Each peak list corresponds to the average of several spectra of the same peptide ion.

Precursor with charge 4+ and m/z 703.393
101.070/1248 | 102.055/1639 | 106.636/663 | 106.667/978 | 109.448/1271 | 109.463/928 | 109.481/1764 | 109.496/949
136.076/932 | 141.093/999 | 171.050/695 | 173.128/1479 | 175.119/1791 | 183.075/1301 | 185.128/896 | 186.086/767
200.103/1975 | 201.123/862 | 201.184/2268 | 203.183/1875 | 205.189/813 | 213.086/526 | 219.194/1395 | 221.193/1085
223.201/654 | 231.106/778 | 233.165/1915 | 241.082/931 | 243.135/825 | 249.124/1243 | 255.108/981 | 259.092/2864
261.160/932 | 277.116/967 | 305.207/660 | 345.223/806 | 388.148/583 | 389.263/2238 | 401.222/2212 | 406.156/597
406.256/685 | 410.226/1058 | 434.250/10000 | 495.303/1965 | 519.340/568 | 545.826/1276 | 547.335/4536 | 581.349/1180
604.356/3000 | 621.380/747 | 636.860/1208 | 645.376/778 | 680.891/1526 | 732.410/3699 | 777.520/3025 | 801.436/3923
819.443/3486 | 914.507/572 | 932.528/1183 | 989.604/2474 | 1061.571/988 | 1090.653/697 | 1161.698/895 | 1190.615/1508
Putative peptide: [+304.2054]-EIGQSLEEFLAQATPDK[+304.2054]GLR
How sure: 0.99
Competing matches: none found
Chemical formula: C110[13C]14H204N32[15N]2O39; Share of listed intensity explained: 75%; Cleavages seen: 16 of 19; From protein: Sedoheptulose-1,7-bisphosphatase, chloroplastic (At3g55800, P46283); Species: Arabidopsis thaliana
Ion assignments:
y1 175.119
y3 345.223
y4 777.520
y4²⁺ 389.263
y6 989.604
y6²⁺ 495.303
y7 1090.653
y7²⁺ 545.826
y8 1161.698
y8²⁺ 581.349
y9²⁺ 645.376
y10²⁺ 680.891
b1 434.250
b2 547.335
b3 604.356
b4 732.410
b5 819.443
b6 932.528
b7 1061.571
b8 1190.615
y9-NH3²⁺ 636.860
b5-H2O 801.436
b6-H2O 914.507
a1 406.256
a2 519.340
internal SL-CO 173.128
internal LA 185.128
internal GQ 186.086
internal AQ 200.103
internal SL 201.123
internal PD 213.086
internal FL-CO 233.165
internal EE-H2O 241.082
internal LE 243.135
internal EF-CO 249.124
internal EE 259.092
internal FL 261.160
internal EF 277.116
internal EEF-H2O 388.148
internal EEF 406.156
Imm-Q 101.070
Imm-E 102.055
cleaved tag 305.207

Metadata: Sample origin: Arabidopsis thaliana. Dissociation method: HCD.